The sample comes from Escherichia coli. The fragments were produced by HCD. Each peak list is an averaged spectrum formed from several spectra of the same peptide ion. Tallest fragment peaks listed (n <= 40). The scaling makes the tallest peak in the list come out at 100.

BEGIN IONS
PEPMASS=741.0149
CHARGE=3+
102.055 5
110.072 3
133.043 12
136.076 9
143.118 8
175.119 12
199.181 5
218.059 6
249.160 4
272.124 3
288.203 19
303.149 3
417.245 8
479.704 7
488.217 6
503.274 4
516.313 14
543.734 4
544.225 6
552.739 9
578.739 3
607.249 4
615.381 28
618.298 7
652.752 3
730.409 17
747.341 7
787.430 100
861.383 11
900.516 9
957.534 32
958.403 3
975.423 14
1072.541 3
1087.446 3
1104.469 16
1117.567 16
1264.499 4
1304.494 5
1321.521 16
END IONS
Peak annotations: E immonium (102.06); H immonium (110.07); C(cam) immonium (133.04); y1 (175.12); internal C[Carbamidomethyl]G (218.06); internal GDV (272.12); y2 (288.20); y3 (417.25); b8-NH3^2 (479.70); b8^2 (488.22); b4 (503.27); y4 (516.31); b9-H2O^2 (543.73); b9-NH3^2 (544.23); b9^2 (552.74); y5 (615.38); b5 (618.30); b11-NH3^2 (652.75); y6 (730.41); b6 (747.34); y7 (787.43); b7 (861.38); y8 (900.52); y9 (957.53); b8-NH3 (958.40); b8 (975.42); b9-NH3 (1087.45); b9 (1104.47); y10 (1117.57); b10 (1264.50); b11-NH3 (1304.49); b11 (1321.52)
Putative peptide: L[Oxidation]HVHDENNEC[Carbamidomethyl]GIGDVVEIR (near certain, 99%)
PTMs: oxidation on L1 and carbamidomethylation on C10 | Share of listed intensity explained: 91% | Source protein: Small ribosomal subunit protein uS17 (rpsQ, P0AG63) | Residues: 44-62 | Taxon: Escherichia coli | Order not shown by the fragments: L1-H4